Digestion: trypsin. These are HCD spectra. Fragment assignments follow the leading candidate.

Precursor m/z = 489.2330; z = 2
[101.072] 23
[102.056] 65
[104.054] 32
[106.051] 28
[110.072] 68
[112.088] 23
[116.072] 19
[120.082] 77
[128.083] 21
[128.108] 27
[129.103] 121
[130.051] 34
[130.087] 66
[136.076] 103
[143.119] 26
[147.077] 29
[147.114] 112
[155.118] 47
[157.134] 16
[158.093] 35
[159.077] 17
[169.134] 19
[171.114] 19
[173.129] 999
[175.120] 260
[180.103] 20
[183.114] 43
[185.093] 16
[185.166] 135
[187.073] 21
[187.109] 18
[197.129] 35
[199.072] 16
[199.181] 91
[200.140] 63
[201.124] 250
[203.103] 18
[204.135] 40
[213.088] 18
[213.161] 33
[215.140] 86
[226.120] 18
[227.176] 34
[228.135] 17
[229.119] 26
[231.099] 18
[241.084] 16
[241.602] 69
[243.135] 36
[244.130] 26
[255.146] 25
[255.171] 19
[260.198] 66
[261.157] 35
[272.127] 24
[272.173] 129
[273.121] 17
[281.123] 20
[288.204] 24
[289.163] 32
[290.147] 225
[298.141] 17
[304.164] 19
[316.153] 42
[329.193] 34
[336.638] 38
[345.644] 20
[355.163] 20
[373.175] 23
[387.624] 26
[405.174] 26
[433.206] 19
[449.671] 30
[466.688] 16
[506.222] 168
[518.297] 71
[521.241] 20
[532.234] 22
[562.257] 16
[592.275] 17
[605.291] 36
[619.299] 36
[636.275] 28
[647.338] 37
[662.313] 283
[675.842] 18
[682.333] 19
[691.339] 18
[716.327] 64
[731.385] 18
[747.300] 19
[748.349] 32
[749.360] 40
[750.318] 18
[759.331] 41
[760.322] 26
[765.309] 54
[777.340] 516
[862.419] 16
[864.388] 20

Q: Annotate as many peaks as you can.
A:
175.120  y1
290.147  y2
405.174  y3
506.222  y4
605.291  y5
662.313  y6
777.340  y7
201.124  b2
316.153  b3
373.175  b4
158.093  y1-NH3
273.121  y2-NH3
759.331  y7-H2O
183.114  b2-H2O
298.141  b3-H2O
355.163  b4-H2O
173.129  a2
229.119  internal-LD
272.127  internal-DGV
112.088  Imm-R-NH3

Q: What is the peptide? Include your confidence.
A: SLDGVTN(deam)DR
Match confidence: almost certain

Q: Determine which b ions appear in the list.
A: b2, b3 and b4.

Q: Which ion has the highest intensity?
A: The ion a2 accounts for m/z 173.129: the first 2 residues (SL), charge 1+, minus CO.

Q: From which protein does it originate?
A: 7-dehydrocholesterol reductase (DHCR7, Q9UBM7), residues 14 to 22.